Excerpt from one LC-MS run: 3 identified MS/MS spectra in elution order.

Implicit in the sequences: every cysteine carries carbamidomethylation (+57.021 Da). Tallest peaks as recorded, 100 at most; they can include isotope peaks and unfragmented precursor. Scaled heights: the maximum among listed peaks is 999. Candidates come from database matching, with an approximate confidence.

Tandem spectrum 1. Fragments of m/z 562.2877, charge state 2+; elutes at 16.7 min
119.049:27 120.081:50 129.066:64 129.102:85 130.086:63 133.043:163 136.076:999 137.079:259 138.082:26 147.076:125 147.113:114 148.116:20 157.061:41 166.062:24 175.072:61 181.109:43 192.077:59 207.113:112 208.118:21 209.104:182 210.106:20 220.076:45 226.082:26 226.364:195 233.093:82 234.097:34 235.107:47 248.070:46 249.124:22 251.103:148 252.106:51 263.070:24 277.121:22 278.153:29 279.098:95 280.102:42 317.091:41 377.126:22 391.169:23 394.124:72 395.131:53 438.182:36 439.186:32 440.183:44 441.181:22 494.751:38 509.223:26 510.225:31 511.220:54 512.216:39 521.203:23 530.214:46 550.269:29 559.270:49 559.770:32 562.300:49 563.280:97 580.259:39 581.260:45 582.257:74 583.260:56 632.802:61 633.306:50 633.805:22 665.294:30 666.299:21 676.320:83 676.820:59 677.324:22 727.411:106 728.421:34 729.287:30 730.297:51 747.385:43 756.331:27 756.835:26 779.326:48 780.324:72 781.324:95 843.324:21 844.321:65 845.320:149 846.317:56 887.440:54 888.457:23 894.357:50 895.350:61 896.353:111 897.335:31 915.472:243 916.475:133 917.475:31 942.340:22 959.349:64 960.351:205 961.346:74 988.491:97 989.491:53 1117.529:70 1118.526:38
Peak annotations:
y7 747.385
y9 +PA 915.472
b2 +AH 209.104
a2 181.109
b2 isotope 210.106
y9 isotope 916.475
y9 2nd isotope 917.475
Top candidate: AHPAPSMGSLR
Estimated probability: 90%
PTMs: none; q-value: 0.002
Probably mixed in: YDDM[+15.9949]AACMK [z=2] - y1 147.113, y2 278.153, b2 279.098, b3 394.124, y3 438.182, y4 509.223, y5 580.259

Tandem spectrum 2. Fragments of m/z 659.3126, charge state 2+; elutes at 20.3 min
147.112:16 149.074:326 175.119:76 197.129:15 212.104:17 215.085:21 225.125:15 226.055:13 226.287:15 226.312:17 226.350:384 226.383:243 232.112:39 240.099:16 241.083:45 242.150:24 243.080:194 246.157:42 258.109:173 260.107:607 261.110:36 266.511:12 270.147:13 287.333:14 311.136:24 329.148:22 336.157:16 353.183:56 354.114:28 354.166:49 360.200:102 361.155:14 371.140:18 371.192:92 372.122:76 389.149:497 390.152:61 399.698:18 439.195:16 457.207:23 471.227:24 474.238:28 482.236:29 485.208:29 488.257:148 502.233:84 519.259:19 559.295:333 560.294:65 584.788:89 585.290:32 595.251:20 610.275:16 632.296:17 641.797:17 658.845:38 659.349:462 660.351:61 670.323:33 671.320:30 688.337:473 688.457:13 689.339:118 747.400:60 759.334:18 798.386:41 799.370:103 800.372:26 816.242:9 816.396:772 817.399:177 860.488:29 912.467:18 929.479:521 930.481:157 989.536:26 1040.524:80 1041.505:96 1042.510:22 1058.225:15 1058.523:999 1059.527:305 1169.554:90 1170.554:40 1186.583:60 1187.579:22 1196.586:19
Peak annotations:
y1 +R 175.119
y2 +A 246.157
y3 +N 360.200
y4 +Q 488.257
y5 +A 559.295
y6 +E 688.337
y7 +Q 816.396
y8 +L 929.479
y9 +E 1058.523
y10 +Q 1186.583
b2 +MQ 260.107
b3 +E 389.149
b4 +L 502.233
b6 +QE 759.334
y4-NH3 471.227
y6-H2O 670.323
y6-NH3++ 336.157
y7-H2O 798.386
y7-NH3 799.370
y7-H2O++ 399.698
y9-NH3 1041.505
y10-NH3 1169.554
y10-H2O++ 584.788
b2-NH3 243.080
b3-H2O 371.140
b3-NH3 372.122
b4-NH3 485.208
a2 232.112
a3 361.155
a4 474.238
int. QE-H2O 240.099
int. LQ 242.150
int. QE 258.109
int. QEA-H2O 311.136
int. QEA 329.148
int. QEL-H2O 353.183
int. QEL 371.192
int. QEAQ 457.207
b2 isotope 261.110
b3 isotope 390.152
y5 isotope 560.294
y10-H2O++ isotope 585.290
y6 isotope 689.339
y7-NH3 isotope 800.372
y7 isotope 817.399
y8 isotope 930.481
y9-NH3 isotope 1042.510
y9 isotope 1059.527
y10-NH3 isotope 1170.554
y10 isotope 1187.579
Top candidate: MQELQEAQNAR
Estimated probability: 99%
PTMs: none; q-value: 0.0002

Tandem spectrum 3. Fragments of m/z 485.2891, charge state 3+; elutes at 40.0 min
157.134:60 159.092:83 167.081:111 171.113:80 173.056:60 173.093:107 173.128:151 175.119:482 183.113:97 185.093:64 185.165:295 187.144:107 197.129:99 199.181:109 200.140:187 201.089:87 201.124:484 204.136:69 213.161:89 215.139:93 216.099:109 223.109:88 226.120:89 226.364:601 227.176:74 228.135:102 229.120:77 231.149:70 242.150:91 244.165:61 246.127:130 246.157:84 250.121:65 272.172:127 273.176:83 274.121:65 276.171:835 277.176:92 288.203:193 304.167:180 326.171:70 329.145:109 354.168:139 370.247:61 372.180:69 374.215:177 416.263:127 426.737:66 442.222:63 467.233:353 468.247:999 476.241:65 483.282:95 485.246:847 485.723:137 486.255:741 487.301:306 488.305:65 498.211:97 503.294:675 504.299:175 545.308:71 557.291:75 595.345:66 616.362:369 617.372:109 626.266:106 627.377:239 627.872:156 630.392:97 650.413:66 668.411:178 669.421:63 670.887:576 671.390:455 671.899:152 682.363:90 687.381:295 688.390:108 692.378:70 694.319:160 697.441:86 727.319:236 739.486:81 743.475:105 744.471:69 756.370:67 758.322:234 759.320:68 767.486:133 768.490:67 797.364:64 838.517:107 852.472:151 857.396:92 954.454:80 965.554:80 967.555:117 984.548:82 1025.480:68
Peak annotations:
y1 +R 175.119
y2 +A 246.157
y3 +Q 374.215
y4 +L 487.301
y6 +AE 687.381
y9 +PTV 984.548
y11++ +LR 627.377
y12++ +S 670.887
b2 +LS 201.124
b6 668.411
b7 +V 767.486
b8 +A 838.517
b9 +E 967.555
b2-H2O 183.113
a2 173.128
a7 739.486
y4 isotope 488.305
y12++ isotope 671.390
y6 isotope 688.390
b7 isotope 768.490
Top candidate: LSLRPTVAELQAR
Estimated probability: 99%
PTMs: none; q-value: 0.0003

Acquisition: Organism of origin: Homo sapiens. Recorded for this sample: strain: MCF7; material: cells; extract: pan-14-3-3 immunoprecipitation. Protease: trypsin. Instrument: Orbitrap Exploris 480, HCD.